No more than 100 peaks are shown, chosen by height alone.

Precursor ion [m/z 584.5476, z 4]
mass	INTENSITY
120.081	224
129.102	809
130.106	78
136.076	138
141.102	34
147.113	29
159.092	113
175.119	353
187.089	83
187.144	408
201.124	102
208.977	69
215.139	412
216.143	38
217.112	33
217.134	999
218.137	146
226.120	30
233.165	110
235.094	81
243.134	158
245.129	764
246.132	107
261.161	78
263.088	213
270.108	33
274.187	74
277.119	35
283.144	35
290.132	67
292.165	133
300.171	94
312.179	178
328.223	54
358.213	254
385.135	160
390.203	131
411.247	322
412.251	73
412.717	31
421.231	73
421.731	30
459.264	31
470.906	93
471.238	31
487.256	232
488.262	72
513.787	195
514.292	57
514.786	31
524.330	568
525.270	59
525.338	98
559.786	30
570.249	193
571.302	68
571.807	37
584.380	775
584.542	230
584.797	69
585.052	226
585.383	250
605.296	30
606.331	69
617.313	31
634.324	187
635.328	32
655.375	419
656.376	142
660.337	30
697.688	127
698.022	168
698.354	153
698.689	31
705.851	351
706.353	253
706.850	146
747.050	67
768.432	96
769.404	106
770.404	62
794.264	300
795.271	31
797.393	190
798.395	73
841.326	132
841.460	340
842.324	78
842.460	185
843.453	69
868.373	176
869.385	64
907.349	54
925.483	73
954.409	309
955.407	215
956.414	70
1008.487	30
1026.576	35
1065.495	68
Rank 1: PFLEFYKPGDDGKWMLVHR
Confidence: 99%
Modifications: none | Share of listed intensity explained: 62% | From protein: Copine-2 (CPNE2, Q96FN4) | Position in protein: 177-195 | Observed mass: 2334.161 Da | Order taken from the database: P1-F2, P8-D10, G12-K13
Annotated peaks: 217.134 (a2+) | 245.129 (b2+) | 524.330 (y4+) | 655.375 (y5+) | 215.139 (int. LE-CO) | 175.119 (y1+) | 705.851 (y12++) | 841.460 (y6+) | 411.247 (y3+) | 358.213 (b3+) | 706.353 (y12++ M+1) | 487.256 (b4+) | 120.081 (Imm-F) | 513.787 (y8++) | 570.249 (int. PGDDGK) | 797.393 (b6+) | 634.324 (b5+) | 842.460 (y6+ M+1) | 312.179 (y2+) | 698.022 (y17+++ M+1) | 385.135 (int. PGDD) | 243.134 (int. LE) | 698.354 (y17+++ M+2) | 706.850 (y12++ M+2) | 218.137 (a2+ M+1) | 656.376 (y5+ M+1) | 136.076 (Imm-Y) | 292.165 (int. YK) | 390.203 (int. FLE) | 697.688 (y17+++) | 159.092 (Imm-W) | 233.165 (int. FL-CO) | 246.132 (b2+ M+1) | 525.338 (y4+ M+1) | 470.906 (y12+++) | 261.161 (int. FL) | 412.251 (y3+ M+1) | 925.483 (b7+) | 421.231 (y6++) | 798.395 (b6+ M+1) | 488.262 (b4+ M+1) | 606.331 (a5+) | 571.302 (y9++) | 514.292 (y8++ M+1) | 216.143 (int. LE-CO M+1) | 571.807 (y9++ M+1) | 277.119 (int. EF) | 1026.576 (y8+) | 270.108 (int. PGD) | 635.328 (b5+ M+1) | 412.717 (y6-NH3++) | 471.238 (y12+++ M+1) | 459.264 (a4+) | 698.689 (y17+++ M+3) | 421.731 (y6++ M+1)

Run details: The biological source of the sample is Homo sapiens. For these spectra the fragmentation method was HCD.